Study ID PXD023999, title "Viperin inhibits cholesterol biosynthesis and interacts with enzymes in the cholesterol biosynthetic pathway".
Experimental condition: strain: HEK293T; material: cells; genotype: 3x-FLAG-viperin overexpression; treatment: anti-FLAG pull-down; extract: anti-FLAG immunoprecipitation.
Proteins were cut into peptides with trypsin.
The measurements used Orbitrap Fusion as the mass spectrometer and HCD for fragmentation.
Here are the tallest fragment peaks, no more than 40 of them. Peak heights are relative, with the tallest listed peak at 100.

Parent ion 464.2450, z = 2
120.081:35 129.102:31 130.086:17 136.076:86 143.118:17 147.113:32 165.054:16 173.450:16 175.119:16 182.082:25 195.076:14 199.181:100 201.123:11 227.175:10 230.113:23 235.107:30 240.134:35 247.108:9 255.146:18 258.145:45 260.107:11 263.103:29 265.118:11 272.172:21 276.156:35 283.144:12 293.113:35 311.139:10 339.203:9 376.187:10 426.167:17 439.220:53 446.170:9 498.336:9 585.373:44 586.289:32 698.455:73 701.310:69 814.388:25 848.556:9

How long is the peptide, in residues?
7 amino acid residues.

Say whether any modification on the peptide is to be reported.
No.

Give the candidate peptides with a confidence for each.
LIDFYEK 98%

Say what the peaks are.
imm(F) (120.081), y1-H2O (129.102), y1-NH3 (130.086), imm(Y) (136.076), y1 (147.113), a2 (199.181), b2 (227.175), int. DF-CO (235.107), y2-H2O (258.145), int. DF (263.103), int. YE-CO (265.118), y2 (276.156), int. FY-CO (283.144), int. YE (293.113), int. FY (311.139), int. IDF (376.187), int. DFY (426.167), y3 (439.220), y4 (586.289), y5 (701.310)

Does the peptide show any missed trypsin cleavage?
Zero.

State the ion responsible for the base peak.
The m/z 199.181 peak is a2, meaning the first 2 residues (LI), charge 1+, minus CO.

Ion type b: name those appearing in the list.
b2.

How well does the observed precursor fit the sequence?
m/z calculated: 464.2447. Resulting error: +0.6 ppm.